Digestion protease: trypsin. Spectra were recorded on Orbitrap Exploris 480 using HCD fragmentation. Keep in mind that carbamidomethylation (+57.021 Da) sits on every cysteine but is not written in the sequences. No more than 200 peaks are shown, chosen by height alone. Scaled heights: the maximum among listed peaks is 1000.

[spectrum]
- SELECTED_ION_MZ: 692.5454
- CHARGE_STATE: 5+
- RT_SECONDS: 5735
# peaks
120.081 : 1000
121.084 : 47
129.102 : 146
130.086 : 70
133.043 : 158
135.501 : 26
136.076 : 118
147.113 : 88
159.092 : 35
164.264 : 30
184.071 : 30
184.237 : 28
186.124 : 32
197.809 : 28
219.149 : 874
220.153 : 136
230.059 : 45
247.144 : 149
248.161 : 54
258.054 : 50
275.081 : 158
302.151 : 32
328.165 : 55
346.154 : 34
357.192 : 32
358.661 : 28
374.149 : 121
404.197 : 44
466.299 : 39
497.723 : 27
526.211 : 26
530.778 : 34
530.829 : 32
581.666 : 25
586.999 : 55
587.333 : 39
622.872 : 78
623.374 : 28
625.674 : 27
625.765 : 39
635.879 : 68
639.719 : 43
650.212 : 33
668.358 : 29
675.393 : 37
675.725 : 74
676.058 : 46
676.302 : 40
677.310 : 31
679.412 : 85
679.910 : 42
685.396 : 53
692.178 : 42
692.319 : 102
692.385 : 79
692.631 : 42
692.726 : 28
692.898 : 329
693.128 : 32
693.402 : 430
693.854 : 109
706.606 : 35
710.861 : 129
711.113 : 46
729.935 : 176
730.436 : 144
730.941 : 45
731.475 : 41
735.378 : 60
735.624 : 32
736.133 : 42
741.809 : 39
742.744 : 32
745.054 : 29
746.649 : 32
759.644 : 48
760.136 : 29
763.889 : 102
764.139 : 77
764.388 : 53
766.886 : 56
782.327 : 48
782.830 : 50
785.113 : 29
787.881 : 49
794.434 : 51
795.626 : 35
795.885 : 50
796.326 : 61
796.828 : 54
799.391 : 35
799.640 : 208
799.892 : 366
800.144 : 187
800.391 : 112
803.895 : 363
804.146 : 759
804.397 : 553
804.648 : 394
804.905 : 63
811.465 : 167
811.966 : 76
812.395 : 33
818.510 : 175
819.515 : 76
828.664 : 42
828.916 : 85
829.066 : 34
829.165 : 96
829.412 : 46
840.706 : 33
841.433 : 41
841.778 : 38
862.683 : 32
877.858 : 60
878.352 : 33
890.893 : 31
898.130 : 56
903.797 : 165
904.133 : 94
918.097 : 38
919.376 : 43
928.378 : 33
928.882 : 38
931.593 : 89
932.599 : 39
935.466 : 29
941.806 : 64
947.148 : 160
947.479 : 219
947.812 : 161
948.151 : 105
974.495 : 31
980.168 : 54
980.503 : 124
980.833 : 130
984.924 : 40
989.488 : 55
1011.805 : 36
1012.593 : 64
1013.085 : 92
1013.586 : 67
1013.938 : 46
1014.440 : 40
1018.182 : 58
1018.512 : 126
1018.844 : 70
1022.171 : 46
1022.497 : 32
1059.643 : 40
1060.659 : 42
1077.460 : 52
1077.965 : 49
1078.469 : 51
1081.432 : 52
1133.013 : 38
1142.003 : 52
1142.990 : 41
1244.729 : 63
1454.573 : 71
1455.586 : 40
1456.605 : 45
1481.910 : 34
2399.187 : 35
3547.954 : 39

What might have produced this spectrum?
FVCNVMWERAYEDHYTLGQQLSIRITTK 0.99

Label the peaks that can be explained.
immonium F: 120.08
immonium F M+1: 121.08
y1-18: 129.10
y1-17: 130.09
immonium C(cam): 133.04
immonium Y: 136.08
y1: 147.11
immonium W: 159.09
a2: 219.15
a2 M+1: 220.15
b2: 247.14
y2: 248.16
internal VCN: 374.15
y8^2: 466.30
y15^3: 587.00
y15^3 M+1: 587.33
y11^2: 622.87
y11^2 M+1: 623.37
y17^3: 668.36
y12^2: 679.41
y12^2 M+1: 679.91
y13^2: 729.94
y13^2 M+1: 730.44
y13^2 M+2: 730.94
y6: 731.48
y14^2: 811.47
y14^2 M+1: 811.97
y7: 818.51
y7 M+1: 819.52
y21^3: 841.43
y8: 931.59
y8 M+1: 932.60
y23^3: 947.15
y23^3 M+1: 947.48
y23^3 M+2: 947.81
y23^3 M+3: 948.15
y24^3: 980.17
y24^3 M+1: 980.50
y24^3 M+2: 980.83
y25^3: 1018.18
y25^3 M+1: 1018.51
y25^3 M+2: 1018.84
y9: 1059.64
y11: 1244.73

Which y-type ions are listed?
y1, y2, y6, y7, y8, y9, y11, y12, y13, y14, y15, y17, y21, y23, y24 and y25.

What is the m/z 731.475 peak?
The m/z 731.475 peak is y6, meaning the last 6 residues (IRITTK), charge 1+.